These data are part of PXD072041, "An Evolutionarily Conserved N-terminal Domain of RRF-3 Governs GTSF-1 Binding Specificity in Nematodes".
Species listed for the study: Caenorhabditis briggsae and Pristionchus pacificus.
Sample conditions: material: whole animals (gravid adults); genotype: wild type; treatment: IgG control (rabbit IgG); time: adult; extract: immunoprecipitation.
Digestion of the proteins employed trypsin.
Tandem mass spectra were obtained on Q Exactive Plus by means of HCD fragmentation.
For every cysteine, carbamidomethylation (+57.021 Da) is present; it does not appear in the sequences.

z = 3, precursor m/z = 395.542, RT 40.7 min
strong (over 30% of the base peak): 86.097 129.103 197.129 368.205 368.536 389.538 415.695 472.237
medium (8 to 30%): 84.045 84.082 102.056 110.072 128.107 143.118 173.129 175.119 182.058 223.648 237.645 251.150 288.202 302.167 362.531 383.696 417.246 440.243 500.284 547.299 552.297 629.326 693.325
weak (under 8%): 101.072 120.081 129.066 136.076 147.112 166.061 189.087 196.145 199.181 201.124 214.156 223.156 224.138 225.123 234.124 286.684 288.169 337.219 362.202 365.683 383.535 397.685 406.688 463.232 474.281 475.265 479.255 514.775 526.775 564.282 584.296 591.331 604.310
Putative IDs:
1) QLLHEM[Oxidation]ELR (prob. 99%)
PTMs: oxidation on M6; Theoretical neutral mass: 1183.6019 Da; Backbone bonds with an ion: 7 of 8; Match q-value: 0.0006; Neutral mass: 1183.604 Da; Residues whose order the peaks leave open: Q1-L2
Fragment annotation: 175.119 = y1; 288.202 = y2; 417.246 = y3; 564.282 = y4; 693.325 = y5; 415.695 = y6^2+; 472.237 = y7^2+; 500.284 = y4-64; 629.326 = y5-64; 383.696 = y6-64^2+; 406.688 = y6-18^2+; 463.232 = y7-18^2+; 224.138 = b2-18; 225.123 = b2-17; 474.281 = b4-18; 475.265 = b4-17; 237.645 = b4-18^2+; 604.310 = b5-17; 302.167 = b5-18^2+; 101.072 = a1; 214.156 = a2; 389.538 = precursor-18^3+; 223.156 = int(LH-28); 251.150 = int(LH); 84.045 = immonium E-18; 86.097 = immonium L/I; 102.056 = immonium E; 110.072 = immonium H